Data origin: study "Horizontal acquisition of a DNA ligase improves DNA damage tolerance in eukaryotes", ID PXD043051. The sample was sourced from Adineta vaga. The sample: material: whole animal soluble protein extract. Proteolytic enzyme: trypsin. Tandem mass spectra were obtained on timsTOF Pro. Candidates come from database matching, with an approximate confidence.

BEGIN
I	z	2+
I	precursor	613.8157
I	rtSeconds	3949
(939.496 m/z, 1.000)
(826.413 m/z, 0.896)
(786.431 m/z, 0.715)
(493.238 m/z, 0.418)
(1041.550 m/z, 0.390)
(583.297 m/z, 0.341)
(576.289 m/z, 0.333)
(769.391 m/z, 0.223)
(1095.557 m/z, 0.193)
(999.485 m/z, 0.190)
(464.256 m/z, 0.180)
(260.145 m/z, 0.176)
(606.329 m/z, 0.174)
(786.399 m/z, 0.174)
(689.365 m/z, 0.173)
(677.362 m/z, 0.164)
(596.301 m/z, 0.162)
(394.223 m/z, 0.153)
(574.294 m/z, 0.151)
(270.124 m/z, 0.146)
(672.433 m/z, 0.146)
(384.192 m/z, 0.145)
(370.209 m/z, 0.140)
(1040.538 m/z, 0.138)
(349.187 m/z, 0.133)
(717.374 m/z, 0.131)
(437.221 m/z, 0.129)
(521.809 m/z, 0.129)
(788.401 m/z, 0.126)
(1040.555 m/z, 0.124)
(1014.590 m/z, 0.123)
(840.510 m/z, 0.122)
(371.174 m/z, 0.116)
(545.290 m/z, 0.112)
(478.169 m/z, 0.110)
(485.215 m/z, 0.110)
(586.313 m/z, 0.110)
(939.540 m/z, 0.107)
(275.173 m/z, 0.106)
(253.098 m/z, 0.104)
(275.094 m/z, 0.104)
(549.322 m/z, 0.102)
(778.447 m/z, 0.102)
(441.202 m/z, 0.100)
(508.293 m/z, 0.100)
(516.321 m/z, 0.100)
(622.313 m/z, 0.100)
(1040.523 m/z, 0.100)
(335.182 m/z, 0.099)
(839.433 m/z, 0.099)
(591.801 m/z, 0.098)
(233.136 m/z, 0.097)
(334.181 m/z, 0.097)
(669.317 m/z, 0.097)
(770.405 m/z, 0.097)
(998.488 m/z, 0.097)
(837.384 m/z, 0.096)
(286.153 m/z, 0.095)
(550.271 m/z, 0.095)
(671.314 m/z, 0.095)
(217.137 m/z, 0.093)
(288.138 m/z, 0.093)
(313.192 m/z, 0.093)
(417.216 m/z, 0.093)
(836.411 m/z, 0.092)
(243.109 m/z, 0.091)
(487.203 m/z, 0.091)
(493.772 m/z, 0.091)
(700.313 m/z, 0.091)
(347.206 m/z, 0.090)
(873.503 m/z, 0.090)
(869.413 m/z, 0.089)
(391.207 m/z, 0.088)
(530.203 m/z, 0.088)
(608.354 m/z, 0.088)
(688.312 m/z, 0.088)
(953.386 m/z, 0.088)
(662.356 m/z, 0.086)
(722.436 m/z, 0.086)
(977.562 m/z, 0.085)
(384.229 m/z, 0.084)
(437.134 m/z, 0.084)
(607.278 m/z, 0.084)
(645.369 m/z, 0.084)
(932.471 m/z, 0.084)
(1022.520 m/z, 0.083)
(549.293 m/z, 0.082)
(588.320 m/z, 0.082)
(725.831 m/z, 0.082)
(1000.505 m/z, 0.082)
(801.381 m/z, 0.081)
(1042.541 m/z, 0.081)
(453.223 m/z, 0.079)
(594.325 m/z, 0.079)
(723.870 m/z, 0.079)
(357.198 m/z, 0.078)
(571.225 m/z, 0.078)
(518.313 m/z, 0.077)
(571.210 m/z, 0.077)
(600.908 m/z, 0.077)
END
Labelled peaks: y9 = 939.496; y8 = 826.413; y5 = 493.238; y7 = 769.391; a2 = 260.145; y6 = 606.329; b2-H2O = 270.124; y10 = 1040.538; y3 = 349.187; b2 = 288.138; y10-H2O = 1022.520; y6-H2O = 588.320
Peptide call: WTLGYLGSAMK - 0.99
Modified residues: none | Chemical formula: C57H87N13O15S | Monoisotopic mass: 1225.6165 Da | Cleavages seen: 7 of 10